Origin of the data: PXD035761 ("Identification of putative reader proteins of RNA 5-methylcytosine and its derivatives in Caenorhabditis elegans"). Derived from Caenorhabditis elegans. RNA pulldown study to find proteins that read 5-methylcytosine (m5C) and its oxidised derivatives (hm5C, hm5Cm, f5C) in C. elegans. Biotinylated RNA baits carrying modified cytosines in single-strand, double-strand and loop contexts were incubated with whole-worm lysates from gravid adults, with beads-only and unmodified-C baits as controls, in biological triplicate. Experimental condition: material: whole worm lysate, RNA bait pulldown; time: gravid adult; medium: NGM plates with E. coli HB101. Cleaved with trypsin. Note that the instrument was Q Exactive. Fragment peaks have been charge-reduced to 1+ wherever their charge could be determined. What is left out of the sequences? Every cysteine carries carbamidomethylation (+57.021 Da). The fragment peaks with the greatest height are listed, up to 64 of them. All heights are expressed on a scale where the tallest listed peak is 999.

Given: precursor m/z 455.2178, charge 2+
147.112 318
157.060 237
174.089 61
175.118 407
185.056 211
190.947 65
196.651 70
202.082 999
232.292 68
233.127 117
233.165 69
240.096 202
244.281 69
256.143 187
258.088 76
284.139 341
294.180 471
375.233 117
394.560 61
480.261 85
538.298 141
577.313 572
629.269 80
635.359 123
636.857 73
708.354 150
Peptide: SNMPWFK
Estimated probability: 0.99
Other contenders: -
PTMs: none; Formula: C43H60N10O10S; Theoretical neutral mass: 908.4215 Da; Error: -0.5 ppm; Intensity explained: 63%; Bonds covered: 5 of 6; Protein match: Elongation factor 1-alpha (eef-1A.1, P53013); Location: 206-212; Observed mass: 908.421 Da; Cleavage: one end was not made by the enzyme
Peak identities:
147.112  y1
174.089  a2
185.056  b2-NH3
202.082  b2
256.143  internal PW-CO
284.139  internal PW
294.180  y2
480.261  y3
577.313  y4
708.354  y5